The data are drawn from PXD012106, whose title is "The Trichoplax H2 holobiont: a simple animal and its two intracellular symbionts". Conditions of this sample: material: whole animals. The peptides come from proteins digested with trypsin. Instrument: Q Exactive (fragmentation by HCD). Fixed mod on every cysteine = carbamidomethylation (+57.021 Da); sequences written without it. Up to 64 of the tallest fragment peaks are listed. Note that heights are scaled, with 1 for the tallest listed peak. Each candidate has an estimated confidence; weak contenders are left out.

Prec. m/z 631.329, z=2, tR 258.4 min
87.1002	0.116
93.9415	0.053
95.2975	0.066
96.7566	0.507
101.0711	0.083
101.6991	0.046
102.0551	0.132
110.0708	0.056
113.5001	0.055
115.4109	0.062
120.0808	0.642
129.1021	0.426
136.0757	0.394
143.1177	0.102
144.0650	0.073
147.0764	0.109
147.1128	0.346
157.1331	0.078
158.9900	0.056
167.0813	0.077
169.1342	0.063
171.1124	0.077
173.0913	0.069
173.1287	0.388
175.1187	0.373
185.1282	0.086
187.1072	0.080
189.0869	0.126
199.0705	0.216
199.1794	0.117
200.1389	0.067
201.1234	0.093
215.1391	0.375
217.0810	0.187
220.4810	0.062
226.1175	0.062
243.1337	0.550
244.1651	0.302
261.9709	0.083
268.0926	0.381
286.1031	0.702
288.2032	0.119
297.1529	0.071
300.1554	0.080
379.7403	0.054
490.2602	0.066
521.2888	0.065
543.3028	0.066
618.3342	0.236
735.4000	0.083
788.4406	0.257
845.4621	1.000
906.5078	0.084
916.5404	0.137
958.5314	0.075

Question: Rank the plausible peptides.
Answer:
1. DTSIGGISGWIR (high, 99%)

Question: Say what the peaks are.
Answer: y1 at 175.1187; a2 at 189.0869; b2-H2O at 199.0705; b2 at 217.0810; b3-H2O at 286.1031; y2 at 288.2032; y5 at 618.3342; y7 at 788.4406; y8 at 845.4621

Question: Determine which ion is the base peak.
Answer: The peak at m/z 845.4621 comes from y8, that is, the last 8 residues (GGISGWIR), charge 1+.

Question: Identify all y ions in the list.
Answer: y1, y2, y5, y7 and y8.

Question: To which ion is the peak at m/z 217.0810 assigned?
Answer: Peak m/z 217.0810 -> b2: the first 2 residues (DT), charge 1+.